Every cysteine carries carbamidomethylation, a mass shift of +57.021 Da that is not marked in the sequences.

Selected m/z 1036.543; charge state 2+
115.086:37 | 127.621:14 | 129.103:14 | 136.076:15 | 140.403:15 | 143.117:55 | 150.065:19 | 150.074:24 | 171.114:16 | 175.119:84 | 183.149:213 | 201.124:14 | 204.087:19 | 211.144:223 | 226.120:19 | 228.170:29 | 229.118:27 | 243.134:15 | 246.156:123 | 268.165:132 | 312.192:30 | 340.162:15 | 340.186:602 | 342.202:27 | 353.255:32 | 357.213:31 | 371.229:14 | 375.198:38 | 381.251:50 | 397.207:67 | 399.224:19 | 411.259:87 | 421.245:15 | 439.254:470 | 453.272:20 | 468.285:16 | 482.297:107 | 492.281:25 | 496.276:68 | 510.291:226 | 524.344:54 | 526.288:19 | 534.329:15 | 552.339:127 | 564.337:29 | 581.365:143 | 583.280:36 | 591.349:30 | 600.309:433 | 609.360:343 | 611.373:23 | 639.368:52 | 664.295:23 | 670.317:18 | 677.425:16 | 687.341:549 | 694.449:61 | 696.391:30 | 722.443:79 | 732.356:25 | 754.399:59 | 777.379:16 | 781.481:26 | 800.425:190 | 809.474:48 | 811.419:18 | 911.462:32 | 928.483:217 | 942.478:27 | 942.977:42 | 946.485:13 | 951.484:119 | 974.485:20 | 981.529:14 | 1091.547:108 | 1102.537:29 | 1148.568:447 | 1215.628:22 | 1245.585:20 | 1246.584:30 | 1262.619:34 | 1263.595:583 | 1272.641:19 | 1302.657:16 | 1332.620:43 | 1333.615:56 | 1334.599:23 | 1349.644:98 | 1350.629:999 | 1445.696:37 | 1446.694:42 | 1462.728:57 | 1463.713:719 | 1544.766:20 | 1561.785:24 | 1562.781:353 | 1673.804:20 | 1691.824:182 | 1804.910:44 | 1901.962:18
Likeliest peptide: GLPLEVISN(deam)GYQISPQEAR
Match probability: 99%
Mods: deamidation on N9; Chemical formula: C91H146N24O31; Calculated monoisotopic mass: 2071.0586 Da; Share of listed intensity explained: 88%; Backbone bonds with an ion: 16 of 18; Precursor neutral mass: 2071.071 Da; Residues the ladder does not order: G1-L2, P15-Q16
Peak annotations: 1350.629 [y12+]; 1463.713 [y13+]; 340.186 [internal-PLE]; 1263.595 [y11+]; 687.341 [y6+]; 439.254 [internal-PLEV]; 1148.568 [y10+]; 600.309 [y5+]; 1562.781 [y14+]; 609.360 [b6+]; 510.291 [b5+]; 211.144 [internal-LP]; 928.483 [y8+]; 183.149 [internal-LP-CO]; 800.425 [y7+]; 1691.824 [y15+]; 581.365 [a6+]; 268.165 [b3+]; 552.339 [internal-PLEVI]; 246.156 [y2+]; 951.484 [y17++]; 1091.547 [y9+]; 482.297 [a5+]; 175.119 [y1+]; 722.443 [b7+]; 694.449 [a7+]; 1333.615 [y12-H2O+ M+1]; 143.117 [a2+]; 639.368 [internal-PLEVIS]; 381.251 [b4+]; 809.474 [b8+]; 1804.910 [y16+]; 1332.620 [y12-H2O+]; 1446.694 [y13-NH3+]; 942.977 [y17-NH3++]; 375.198 [y3+]; 1445.696 [y13-H2O+]; 583.280 [y5-NH3+]; 353.255 [a4+]; 911.462 [y8-NH3+]; 591.349 [b6-H2O+]; 1246.584 [y11-H2O+ M+1]; 342.202 [internal-LEV]; 942.478 [y17-H2O++]; 229.118 [internal-EV]; 781.481 [a8+]; 732.356 [y13++]; 492.281 [b5-H2O+]; 1544.766 [y14-H2O+]; 453.272 [internal-LPLE]; 1673.804 [y15-H2O+]; 1245.585 [y11-H2O+]; 226.120 [internal-PQ]; 1272.641 [b12+]; 670.317 [y6-NH3+]; 1901.962 [y17+]; 171.114 [b2+]; 243.134 [internal-LE]; 136.076 [Y immonium]; 201.124 [internal-IS]; 981.529 [b10+]

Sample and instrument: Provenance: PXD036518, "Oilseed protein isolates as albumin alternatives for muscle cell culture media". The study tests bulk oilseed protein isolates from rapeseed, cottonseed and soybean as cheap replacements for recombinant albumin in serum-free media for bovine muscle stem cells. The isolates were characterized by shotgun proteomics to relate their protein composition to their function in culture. Experimental condition: organism: Brassica napus; material: rapeseed protein isolate; extract: alkaline extraction, acid precipitation, soluble at pH 7.2, ultrafiltration 3 kDa. Cleaved with trypsin. Instrument: Orbitrap Exploris 480, HCD.